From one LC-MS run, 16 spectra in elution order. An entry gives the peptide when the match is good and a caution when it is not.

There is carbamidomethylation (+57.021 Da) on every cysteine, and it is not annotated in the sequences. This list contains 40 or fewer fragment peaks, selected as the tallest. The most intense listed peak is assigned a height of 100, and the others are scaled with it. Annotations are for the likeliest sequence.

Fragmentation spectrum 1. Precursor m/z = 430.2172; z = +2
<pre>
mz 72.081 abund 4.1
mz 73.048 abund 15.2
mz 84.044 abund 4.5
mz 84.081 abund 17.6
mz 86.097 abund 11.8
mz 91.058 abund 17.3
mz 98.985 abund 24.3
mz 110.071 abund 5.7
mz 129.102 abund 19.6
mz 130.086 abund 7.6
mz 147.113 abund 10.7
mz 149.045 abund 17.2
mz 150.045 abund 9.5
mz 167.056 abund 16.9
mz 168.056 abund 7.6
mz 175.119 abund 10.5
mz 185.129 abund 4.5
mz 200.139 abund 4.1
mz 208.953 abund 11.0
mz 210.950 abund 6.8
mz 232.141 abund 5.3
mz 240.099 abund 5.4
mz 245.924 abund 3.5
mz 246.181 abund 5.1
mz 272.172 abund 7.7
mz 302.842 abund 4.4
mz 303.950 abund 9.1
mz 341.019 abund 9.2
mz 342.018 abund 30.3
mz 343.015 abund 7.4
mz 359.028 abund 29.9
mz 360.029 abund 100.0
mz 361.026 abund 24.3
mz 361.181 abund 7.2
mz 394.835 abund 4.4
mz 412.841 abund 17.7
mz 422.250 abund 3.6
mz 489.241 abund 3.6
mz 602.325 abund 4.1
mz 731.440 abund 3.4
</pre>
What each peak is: 84.044: imm(E-H2O), 86.097: imm(L/I), 175.119: y1, 232.141: y2, 240.099: b2-H2O, 361.181: y3, 489.241: y4, 602.325: y5
Ranked matches: {"EQIQEGR": "probable, 90%"}
Theoretical neutral mass: 858.4195 Da
Precursor error: +0.4 ppm

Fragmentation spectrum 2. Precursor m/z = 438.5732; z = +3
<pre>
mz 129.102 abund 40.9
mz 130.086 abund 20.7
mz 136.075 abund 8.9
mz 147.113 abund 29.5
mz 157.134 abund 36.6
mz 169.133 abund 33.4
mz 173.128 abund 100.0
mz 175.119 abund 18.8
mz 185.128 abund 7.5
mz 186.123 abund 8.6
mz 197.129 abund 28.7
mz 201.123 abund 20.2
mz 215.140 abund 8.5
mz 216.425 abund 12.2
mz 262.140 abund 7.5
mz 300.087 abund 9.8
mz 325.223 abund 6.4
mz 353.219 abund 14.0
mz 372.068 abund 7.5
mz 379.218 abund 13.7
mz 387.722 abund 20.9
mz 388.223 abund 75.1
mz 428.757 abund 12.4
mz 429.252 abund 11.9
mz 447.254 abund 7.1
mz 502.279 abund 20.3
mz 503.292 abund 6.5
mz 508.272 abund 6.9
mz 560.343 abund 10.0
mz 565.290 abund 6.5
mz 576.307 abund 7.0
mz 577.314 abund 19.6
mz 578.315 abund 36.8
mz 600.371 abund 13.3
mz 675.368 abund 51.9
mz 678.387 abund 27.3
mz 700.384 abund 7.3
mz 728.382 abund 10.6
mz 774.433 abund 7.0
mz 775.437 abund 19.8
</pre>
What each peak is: 129.102: y1-H2O, 130.086: y1-NH3, 147.113: y1, 157.134: a2, 185.128: b2, 508.272: y9(2+), 565.290: y10(2+), 600.371: y5
Ranked matches: {"AINSQEAPVKEK": "probable, 90%"}
Theoretical neutral mass: 1312.6987 Da
Precursor error: -0.7 ppm
Taxon: Mus musculus

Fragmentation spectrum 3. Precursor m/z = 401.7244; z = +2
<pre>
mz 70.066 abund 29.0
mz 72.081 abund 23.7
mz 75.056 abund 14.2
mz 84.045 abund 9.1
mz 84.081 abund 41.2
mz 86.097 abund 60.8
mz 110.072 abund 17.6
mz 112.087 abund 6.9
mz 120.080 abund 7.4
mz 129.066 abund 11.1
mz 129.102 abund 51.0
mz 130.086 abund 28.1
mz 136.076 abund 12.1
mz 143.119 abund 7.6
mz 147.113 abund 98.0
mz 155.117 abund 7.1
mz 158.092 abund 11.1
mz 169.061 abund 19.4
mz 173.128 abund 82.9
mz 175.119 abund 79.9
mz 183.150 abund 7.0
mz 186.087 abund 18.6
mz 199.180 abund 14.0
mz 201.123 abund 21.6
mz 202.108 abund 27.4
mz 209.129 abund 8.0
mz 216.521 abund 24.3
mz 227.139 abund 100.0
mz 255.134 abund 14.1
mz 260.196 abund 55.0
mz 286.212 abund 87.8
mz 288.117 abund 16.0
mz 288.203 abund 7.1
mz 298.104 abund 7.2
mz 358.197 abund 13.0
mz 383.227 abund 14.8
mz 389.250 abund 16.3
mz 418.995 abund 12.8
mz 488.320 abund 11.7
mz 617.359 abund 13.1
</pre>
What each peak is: 72.081: imm(V), 84.045: imm(E-H2O), 86.097: imm(L/I), 112.087: imm(R-NH3), 158.092: a2, 169.061: b2-NH3, 175.119: y1, 186.087: b2, 298.104: b3-NH3, 389.250: y3, 488.320: y4, 617.359: y5
Ranked matches: {"GQEVLTR": "probable, 95%"}
Theoretical neutral mass: 801.4345 Da
Precursor error: -0.3 ppm
Taxon: Mus musculus

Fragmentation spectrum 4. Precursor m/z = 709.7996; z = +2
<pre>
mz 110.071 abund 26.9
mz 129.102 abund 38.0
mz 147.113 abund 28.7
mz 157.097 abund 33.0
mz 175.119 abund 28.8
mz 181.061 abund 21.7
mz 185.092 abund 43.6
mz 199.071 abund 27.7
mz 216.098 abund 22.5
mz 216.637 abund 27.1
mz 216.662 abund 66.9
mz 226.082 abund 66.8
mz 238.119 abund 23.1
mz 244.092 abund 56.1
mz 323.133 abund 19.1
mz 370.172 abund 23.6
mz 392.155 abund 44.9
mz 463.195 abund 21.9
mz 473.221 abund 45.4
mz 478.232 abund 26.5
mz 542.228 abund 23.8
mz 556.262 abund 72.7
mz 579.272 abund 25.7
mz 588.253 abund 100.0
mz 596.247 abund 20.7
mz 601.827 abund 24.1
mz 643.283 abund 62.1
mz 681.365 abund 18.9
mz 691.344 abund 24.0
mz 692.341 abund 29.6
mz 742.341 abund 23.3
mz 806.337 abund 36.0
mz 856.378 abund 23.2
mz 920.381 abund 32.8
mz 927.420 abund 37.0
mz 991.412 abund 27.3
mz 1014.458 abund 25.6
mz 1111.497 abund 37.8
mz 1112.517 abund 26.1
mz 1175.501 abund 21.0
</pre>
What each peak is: 129.102: y1-H2O, 147.113: y1, 216.098: a2, 226.082: b2-H2O, 244.092: b2, 323.133: b3-H2O, 370.172: int(NPSA), 478.232: y4-CH4SO, 542.228: y4, 588.253: y10(2+), 643.283: y5, 742.341: y6-CH4SO, 806.337: y6, 856.378: y7-CH4SO, 920.381: y7, 927.420: y8-CH4SO, 991.412: y8, 1111.497: y10-CH4SO, 1175.501: y10
Ranked matches: {"ENPSANYTTM[Oxidation]M[Oxidation]K": "confident, 99%"}
Theoretical neutral mass: 1417.5854 Da
Precursor error: -0.5 ppm
Taxon: Mus musculus

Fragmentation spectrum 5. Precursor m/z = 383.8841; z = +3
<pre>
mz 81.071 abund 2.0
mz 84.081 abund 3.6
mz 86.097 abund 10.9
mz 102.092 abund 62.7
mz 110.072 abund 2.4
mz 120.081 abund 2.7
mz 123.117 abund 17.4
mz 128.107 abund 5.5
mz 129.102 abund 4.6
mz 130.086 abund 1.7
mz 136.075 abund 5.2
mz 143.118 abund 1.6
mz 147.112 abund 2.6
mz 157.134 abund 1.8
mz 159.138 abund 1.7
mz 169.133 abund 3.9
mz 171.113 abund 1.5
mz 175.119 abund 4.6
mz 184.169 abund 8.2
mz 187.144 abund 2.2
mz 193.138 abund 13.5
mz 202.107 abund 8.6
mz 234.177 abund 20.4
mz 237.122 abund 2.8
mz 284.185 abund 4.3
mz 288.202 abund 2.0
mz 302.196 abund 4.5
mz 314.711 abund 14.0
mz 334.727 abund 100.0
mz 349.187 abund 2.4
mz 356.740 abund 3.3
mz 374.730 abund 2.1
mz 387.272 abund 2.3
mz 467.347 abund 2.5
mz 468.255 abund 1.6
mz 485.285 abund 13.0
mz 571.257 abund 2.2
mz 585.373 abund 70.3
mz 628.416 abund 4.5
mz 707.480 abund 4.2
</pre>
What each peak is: 84.081: imm(K-NH3), 86.097: imm(L/I), 129.102: y1-H2O, 130.086: y1-NH3, 136.075: imm(Y), 147.112: y1, 187.144: a2, 468.255: y7(2+)
Ranked matches: {"LTYNQLNRK": "probable, 90%"}
Theoretical neutral mass: 1148.6302 Da
Precursor error: +0.2 ppm
Taxon: Mus musculus

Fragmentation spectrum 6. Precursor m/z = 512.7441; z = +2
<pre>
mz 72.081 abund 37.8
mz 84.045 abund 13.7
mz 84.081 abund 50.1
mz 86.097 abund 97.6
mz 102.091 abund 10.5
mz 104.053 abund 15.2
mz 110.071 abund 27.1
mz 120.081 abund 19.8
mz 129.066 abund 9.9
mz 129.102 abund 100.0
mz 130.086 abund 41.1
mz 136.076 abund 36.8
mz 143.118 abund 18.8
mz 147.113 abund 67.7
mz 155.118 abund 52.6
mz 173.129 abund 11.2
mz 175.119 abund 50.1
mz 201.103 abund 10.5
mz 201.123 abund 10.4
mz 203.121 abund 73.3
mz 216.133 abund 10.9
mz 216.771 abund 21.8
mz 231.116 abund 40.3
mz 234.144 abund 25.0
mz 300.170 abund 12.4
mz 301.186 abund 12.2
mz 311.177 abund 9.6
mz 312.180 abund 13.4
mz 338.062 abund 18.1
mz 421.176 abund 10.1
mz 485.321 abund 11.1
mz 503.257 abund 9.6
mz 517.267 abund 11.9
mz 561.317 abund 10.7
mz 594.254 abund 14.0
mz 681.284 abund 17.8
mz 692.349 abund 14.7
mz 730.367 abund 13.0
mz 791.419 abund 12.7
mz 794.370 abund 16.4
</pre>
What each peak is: 72.081: imm(V), 84.045: imm(E-H2O), 84.081: imm(K-NH3), 86.097: imm(L/I), 104.053: imm(M), 129.102: y1-H2O, 130.086: y1-NH3, 147.113: y1, 203.121: a2, 231.116: b2, 594.254: y6, 681.284: y7, 730.367: y8-CH4SO, 794.370: y8
Ranked matches: {"VMLSGM[Oxidation]GEGK": "probable, 90%"}
Theoretical neutral mass: 1023.4729 Da
Precursor error: +0.7 ppm
Taxon: Mus musculus

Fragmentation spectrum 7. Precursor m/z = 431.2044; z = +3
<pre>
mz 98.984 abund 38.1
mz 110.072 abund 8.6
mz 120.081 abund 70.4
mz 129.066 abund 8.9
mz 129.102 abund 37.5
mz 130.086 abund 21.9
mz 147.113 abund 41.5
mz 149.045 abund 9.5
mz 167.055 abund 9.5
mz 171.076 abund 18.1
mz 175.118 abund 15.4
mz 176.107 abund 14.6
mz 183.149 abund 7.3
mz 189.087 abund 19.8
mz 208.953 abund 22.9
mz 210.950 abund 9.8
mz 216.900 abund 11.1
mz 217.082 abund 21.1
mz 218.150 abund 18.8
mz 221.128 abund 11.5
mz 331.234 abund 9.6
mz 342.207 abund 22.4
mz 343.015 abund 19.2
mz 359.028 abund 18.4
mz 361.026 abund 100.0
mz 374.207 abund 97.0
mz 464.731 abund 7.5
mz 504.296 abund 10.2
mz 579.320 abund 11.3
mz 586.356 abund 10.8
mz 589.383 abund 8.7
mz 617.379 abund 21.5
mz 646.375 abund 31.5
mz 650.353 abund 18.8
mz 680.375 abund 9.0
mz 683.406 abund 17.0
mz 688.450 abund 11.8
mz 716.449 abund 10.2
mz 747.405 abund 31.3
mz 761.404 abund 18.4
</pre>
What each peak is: 120.081: imm(F), 175.118: y1, 221.128: a2, 464.731: y7(2+), 579.320: y4, 680.375: y5
Ranked matches: {"FTDTM[Oxidation]TFKER": "probable, 90%"}
Theoretical neutral mass: 1290.5914 Da
Precursor error: -0.1 ppm
Taxon: Mus musculus

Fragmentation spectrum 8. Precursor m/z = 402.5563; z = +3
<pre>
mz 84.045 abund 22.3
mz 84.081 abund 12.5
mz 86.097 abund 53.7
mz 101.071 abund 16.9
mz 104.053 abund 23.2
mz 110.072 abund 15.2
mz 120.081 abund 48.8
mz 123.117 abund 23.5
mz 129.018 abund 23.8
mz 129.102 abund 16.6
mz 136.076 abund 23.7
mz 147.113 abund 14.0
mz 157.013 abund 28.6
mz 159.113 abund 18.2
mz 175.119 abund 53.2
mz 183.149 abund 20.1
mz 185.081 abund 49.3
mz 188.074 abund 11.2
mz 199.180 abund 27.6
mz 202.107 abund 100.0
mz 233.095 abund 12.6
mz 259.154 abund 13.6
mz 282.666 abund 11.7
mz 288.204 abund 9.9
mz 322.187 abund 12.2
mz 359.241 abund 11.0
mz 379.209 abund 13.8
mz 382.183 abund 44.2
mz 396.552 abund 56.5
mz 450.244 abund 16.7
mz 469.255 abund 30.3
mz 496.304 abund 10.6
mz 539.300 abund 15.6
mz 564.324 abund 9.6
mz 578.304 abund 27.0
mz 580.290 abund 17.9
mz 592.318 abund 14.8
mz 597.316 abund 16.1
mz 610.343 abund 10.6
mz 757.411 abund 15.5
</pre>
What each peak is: 84.045: imm(Q-NH3), 86.097: imm(L/I), 101.071: a1, 120.081: imm(F), 175.119: y1, 322.187: y2, 382.183: b4-NH3, 396.552: precursor-H2O(3+), 469.255: y3, 539.300: y9(2+), 580.290: y4-NH3, 592.318: b6-NH3, 597.316: y4
Ranked matches: {"QGGRPIQFFR": "confident, 99%"}
Theoretical neutral mass: 1204.6465 Da
Precursor error: +0.5 ppm
Taxon: Mus musculus

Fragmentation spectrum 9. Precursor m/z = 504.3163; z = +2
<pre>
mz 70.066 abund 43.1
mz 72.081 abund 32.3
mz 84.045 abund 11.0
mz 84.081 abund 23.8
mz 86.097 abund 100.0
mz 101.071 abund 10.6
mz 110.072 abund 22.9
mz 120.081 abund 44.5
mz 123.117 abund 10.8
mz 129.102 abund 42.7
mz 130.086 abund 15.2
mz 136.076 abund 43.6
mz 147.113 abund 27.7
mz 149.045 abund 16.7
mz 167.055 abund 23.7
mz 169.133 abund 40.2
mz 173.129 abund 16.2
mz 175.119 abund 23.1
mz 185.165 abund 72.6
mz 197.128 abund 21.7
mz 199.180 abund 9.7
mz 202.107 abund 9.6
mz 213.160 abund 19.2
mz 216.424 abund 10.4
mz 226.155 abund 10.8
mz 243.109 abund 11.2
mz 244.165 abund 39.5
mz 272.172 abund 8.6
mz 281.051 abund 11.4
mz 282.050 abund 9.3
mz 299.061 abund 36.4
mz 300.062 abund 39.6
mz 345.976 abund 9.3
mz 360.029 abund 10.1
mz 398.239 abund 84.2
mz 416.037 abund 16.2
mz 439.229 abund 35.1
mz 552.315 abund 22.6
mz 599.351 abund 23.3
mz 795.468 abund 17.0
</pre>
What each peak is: 70.066: imm(P), 72.081: imm(V), 84.045: imm(Q-NH3), 84.081: imm(K-NH3), 86.097: imm(L/I), 101.071: imm(Q), 129.102: y1-H2O, 130.086: y1-NH3, 147.113: y1, 169.133: int(VP-CO), 185.165: a2, 197.128: int(VP), 213.160: b2, 226.155: y2-H2O, 243.109: int(NQ), 244.165: y2, 398.239: y7(2+), 439.229: int(PVNQ), 552.315: int(PVNQI), 599.351: y5, 795.468: y7
Ranked matches: {"LVPVNQIPK": "confident, 99%"}
Theoretical neutral mass: 1006.6175 Da
Precursor error: +0.5 ppm
Taxon: Mus musculus

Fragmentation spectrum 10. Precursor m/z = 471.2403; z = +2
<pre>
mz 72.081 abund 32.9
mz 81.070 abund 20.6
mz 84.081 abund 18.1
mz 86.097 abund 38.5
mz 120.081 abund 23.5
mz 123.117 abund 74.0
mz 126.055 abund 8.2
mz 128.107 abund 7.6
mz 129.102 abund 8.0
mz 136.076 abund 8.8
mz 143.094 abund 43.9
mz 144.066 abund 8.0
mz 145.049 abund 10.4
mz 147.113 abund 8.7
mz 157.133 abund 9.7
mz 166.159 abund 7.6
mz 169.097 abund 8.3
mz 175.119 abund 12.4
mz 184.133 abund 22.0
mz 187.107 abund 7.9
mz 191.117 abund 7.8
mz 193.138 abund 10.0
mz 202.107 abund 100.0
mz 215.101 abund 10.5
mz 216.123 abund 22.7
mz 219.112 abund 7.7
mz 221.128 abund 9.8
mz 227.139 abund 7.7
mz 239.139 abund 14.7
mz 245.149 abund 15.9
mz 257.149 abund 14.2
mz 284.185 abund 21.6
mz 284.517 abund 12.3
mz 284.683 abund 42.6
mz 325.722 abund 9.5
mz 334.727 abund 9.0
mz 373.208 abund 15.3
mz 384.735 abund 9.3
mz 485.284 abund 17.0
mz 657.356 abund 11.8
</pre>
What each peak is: 72.081: imm(V), 86.097: imm(L/I), 120.081: imm(F), 136.076: imm(Y), 175.119: y1, 187.107: a2, 215.101: b2
Ranked matches: {"VDEYLFR": "probable, 90%"}
Theoretical neutral mass: 940.4654 Da
Precursor error: +0.7 ppm
Taxon: Mus musculus

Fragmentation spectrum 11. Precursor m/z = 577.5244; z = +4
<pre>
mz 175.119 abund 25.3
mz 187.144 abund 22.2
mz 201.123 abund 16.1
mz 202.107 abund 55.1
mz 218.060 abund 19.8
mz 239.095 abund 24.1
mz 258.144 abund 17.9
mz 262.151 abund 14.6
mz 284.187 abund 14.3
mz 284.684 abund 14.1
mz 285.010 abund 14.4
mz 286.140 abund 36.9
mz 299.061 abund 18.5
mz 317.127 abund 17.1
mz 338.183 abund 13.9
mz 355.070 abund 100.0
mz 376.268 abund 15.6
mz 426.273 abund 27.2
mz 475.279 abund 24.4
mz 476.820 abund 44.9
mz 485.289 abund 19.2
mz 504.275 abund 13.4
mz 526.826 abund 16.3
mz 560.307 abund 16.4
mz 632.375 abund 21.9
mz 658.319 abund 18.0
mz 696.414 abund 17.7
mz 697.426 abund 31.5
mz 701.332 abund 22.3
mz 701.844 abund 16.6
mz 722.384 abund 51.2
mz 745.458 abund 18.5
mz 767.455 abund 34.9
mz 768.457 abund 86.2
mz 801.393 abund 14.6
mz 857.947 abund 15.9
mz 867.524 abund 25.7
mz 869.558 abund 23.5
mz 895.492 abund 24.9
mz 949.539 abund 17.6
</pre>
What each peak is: 218.060: b2, 317.127: b3, 701.332: y12(2+), 722.384: y6, 801.393: y14(2+), 857.947: y15(2+)
Ranked matches: {"CGVEM[Oxidation]LSLHDAENIGKENFK": "probable, 90%"}
Theoretical neutral mass: 2306.0671 Da
Precursor error: +0.6 ppm
Taxon: Mus musculus

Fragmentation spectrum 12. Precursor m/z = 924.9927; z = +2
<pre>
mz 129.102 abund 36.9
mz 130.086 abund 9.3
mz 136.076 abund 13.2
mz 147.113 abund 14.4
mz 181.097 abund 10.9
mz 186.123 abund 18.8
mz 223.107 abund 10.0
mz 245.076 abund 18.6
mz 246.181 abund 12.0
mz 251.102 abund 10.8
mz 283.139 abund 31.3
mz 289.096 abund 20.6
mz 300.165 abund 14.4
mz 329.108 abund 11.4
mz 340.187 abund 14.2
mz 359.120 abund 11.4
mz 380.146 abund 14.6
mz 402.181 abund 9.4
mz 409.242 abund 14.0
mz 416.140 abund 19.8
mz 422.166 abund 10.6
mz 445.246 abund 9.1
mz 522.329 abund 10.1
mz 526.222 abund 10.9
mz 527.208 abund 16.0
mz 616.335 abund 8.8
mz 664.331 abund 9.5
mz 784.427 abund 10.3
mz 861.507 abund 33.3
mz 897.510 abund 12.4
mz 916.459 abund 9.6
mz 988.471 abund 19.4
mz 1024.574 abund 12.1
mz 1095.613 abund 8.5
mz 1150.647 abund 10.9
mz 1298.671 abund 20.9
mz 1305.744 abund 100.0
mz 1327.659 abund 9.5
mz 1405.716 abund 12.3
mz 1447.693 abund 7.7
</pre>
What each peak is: 129.102: y1-H2O, 130.086: y1-NH3, 136.076: imm(Y), 147.113: y1, 186.123: int(GK), 245.076: b2, 246.181: y2, 300.165: int(NGK), 340.187: int(PLE), 359.120: b3, 409.242: y3, 416.140: b4, 445.246: int(PLAY), 522.329: y4, 526.222: b5-H2O, 527.208: b5-NH3, 616.335: int(PLEIY), 664.331: b12(2+), 861.507: y7, 988.471: b9, 1024.574: y8, 1095.613: y9, 1305.744: y11, 1327.659: b12
Ranked matches: {"DENGKPLAYPLEIYVK": "confident, 99%"}
Theoretical neutral mass: 1847.9669 Da
Precursor error: +2.1 ppm
Taxon: Mus musculus

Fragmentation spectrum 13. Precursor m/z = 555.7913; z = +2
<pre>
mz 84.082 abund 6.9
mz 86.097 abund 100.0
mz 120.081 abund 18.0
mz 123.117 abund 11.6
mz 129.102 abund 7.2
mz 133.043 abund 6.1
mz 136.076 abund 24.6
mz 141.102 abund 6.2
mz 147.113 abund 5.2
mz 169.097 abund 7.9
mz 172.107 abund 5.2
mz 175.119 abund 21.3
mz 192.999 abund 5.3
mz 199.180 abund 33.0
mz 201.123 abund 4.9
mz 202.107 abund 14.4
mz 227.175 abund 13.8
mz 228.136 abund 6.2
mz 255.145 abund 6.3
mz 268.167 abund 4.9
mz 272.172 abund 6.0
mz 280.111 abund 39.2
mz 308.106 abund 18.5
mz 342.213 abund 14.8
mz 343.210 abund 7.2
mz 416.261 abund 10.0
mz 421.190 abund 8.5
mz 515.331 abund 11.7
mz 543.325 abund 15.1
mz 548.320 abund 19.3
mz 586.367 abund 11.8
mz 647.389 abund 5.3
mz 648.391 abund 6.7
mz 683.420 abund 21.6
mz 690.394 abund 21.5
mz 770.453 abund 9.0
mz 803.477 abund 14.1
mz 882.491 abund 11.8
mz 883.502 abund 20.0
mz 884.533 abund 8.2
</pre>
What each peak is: 86.097: imm(L/I), 120.081: imm(F), 133.043: a1, 141.102: int(AP-CO), 169.097: int(AP), 175.119: y1, 201.123: int(SI), 255.145: y2-NH3, 272.172: y2, 280.111: a2, 308.106: b2, 343.210: y3, 421.190: b3, 543.325: y5, 690.394: y6, 803.477: y7
Ranked matches: {"CFLFSIAPR": "confident, 99%"}
Theoretical neutral mass: 1109.5692 Da
Precursor error: -1.0 ppm
Taxon: Mus musculus
Likely also present: INAGM[Oxidation]YILSPAVLQR [z=3] - 228.136: b2, 416.261: y3, 515.331: y4, 586.367: y5, 683.420: y6, 770.453: y7

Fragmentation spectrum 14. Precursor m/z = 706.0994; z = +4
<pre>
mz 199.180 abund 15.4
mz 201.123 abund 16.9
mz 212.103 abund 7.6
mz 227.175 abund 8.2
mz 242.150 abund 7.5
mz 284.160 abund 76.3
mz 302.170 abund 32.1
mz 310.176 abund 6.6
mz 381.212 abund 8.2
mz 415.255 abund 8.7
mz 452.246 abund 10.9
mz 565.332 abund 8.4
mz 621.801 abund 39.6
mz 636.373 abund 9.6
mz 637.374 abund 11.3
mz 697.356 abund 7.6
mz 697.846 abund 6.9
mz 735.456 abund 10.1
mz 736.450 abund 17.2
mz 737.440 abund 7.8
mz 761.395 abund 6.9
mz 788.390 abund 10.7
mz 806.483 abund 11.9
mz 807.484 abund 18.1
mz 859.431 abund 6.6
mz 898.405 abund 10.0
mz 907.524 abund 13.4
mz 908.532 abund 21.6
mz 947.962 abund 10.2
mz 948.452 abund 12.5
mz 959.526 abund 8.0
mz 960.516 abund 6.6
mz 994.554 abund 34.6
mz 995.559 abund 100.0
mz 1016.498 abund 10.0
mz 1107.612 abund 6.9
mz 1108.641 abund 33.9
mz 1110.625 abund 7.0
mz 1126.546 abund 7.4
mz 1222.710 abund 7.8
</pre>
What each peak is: 201.123: y2-NH3, 212.103: b3-H2O, 302.170: y3-NH3, 859.431: y7, 898.405: y14(2+), 947.962: y15(2+)
Ranked matches: {"ATGIDLENIVYYKDETHYFVMTAK": "possible, 60%"}
Likely also present: STLISTAVALAAYK [z=2] - 310.176: y2, 381.212: y3, 415.255: b4, 565.332: y5, 636.373: y6, 907.524: y9, 994.554: y10

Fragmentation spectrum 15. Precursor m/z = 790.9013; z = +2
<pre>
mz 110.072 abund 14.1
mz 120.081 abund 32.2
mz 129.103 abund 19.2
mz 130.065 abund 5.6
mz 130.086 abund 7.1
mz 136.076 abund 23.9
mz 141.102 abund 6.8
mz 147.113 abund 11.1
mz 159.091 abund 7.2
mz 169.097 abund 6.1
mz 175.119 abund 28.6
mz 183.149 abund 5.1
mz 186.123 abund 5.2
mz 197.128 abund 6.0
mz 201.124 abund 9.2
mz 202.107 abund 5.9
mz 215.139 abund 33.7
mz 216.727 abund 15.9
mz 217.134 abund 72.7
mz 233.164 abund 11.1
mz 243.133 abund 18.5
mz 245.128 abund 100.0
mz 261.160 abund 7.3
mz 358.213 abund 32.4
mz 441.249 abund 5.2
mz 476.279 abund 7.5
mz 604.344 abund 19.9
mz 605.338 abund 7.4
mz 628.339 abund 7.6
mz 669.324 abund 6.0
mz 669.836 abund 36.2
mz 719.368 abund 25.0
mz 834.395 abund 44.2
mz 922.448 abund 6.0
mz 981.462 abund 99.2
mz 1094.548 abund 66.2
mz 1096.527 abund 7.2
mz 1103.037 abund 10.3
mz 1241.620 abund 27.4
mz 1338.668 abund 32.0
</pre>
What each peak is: 120.081: imm(F), 175.119: y1, 201.124: int(SL), 215.139: a2, 217.134: int(PF-CO), 233.164: int(FI-CO), 243.133: b2, 245.128: int(PF), 261.160: int(FI), 358.213: int(PFI), 476.279: y4, 604.344: y5, 669.836: y11(2+), 719.368: y6, 834.395: y7, 981.462: y8, 1094.548: y9, 1241.620: y10, 1338.668: y11
Ranked matches: {"LEPFIFDDQTSLR": "confident, 99%"}
Theoretical neutral mass: 1579.7882 Da
Precursor error: -0.1 ppm
Taxon: Mus musculus

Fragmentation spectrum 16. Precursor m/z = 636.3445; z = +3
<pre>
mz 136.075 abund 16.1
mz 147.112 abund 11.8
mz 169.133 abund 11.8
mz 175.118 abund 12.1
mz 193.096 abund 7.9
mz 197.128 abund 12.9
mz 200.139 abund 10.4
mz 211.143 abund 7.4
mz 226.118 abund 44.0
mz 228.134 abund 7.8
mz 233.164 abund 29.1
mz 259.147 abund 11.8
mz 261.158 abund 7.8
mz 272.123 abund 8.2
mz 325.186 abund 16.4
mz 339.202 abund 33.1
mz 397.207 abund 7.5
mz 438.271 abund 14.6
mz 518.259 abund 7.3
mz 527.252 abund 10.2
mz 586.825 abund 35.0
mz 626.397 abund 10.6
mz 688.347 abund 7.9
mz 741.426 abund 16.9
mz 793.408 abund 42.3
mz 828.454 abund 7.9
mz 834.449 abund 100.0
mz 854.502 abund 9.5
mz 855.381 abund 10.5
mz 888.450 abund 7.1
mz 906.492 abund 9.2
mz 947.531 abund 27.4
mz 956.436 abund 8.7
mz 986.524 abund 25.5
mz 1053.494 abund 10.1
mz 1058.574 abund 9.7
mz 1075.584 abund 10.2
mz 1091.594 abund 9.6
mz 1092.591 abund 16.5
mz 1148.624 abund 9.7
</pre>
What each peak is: 136.075: imm(Y), 147.112: y1, 233.164: a2, 261.158: b2, 272.123: int(GDV), 397.207: y6(2+), 518.259: int(PEYK), 793.408: y6, 888.450: b8, 906.492: y7, 1148.624: y9
Ranked matches: {"LFGDVVQELLPEYKEK": "probable, 90%"}
Theoretical neutral mass: 1906.0088 Da
Precursor error: +1.5 ppm
Taxon: Mus musculus

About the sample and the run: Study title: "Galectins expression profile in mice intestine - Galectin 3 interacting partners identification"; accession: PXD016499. The analysed material came from Mus musculus. Experimental condition: strain: C57BL/6; material: jejunum enterocytes. The digesting enzyme was trypsin. Fragment ions were generated by HCD.